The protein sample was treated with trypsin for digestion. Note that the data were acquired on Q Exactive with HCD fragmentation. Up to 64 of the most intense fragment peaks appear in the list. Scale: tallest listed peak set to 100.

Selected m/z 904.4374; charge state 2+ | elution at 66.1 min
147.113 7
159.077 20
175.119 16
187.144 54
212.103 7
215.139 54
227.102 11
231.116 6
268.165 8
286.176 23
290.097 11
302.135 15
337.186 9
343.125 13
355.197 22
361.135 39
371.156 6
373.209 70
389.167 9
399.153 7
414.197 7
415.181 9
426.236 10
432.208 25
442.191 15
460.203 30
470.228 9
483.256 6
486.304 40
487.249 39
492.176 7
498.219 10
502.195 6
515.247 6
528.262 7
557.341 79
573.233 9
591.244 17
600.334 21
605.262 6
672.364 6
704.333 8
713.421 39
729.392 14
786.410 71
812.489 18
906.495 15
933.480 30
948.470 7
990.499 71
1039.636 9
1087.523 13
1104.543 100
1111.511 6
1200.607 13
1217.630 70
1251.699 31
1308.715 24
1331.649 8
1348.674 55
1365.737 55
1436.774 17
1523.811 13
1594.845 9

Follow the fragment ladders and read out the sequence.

The precursor at m/z 904.4374 with charge 2+ has a neutral mass of 1806.860 Da.

y-ion series, C-terminus onward, starting at 19.018 (water plus a proton):
y1 175.119: +156.101 = R
y 486.304: +311.185 = residues left unassigned
y 557.341: +71.037 = A
y 672.364: +115.023 = D
y 729.392: +57.028 = G
y 786.410: +57.018 = G
y 933.480: +147.070 = F
y 990.499: +57.019 = G
y 1104.543: +114.044 = N
y 1217.630: +113.087 = L/I
y 1348.674: +131.044 = M
Difference between MH+ and the last y ion: 459.19 = residues left unassigned

Here is the b series, read from the N-terminus and starting from a proton (1.007):
b2 159.077: +158.070 = tentatively A + S, or G + T, order unknown
b4 361.135: +202.058 = tentatively A + M, or D + S, order unknown
b5 460.203: +99.068 = V
b6 591.244: +131.041 = M
b7 704.333: +113.089 = L/I

These singly charged ions give only part of the sequence: <gap 158.070><gap 202.058>VMLNGFGGDA<gap 311.185>R. Leu and Ile weigh the same, so both are written L.

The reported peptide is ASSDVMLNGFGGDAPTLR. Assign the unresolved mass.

158.070 = AS (calculated 158.069)
202.058 = SD (calculated 202.059)
311.185 = PTL (calculated 311.185)
Its calculated mass is 1806.857 Da, and the precursor gives 1806.860.

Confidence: 99%
Identified fragments: 159.077 is b_2, 175.119 is y_1, 231.116 is int VM, 290.097 is int SSD, 302.135 is int SDV, 343.125 is b_4-H2O, 361.135 is b_4, 389.167 is int SSDV, 432.208 is a_5, 442.191 is b_5-H2O, 460.203 is b_5, 486.304 is y_4, 557.341 is y_5, 573.233 is b_6-H2O, 591.244 is b_6, 672.364 is y_6, 704.333 is b_7, 729.392 is y_7, 786.410 is y_8, 933.480 is y_9, 990.499 is y_10, 1087.523 is y_11-NH3, 1104.543 is y_11, 1200.607 is y_12-NH3, 1217.630 is y_12, 1331.649 is y_13-NH3, 1348.674 is y_13
Further peaks fit a co-eluting peptide: TLASAGGPDNLVLLNPEK, 2+, precursor 904.99. Ions: 147.113 is y_1, 215.139 is b_2, 286.176 is b_3, 373.209 is b_4, 487.249 is y_4, 600.334 is y_5, 713.421 is y_6, 812.489 is y_7, 1251.699 is y_11, 1308.715 is y_12, 1365.737 is y_13, 1436.774 is b_15, 1523.811 is y_15, 1594.845 is y_16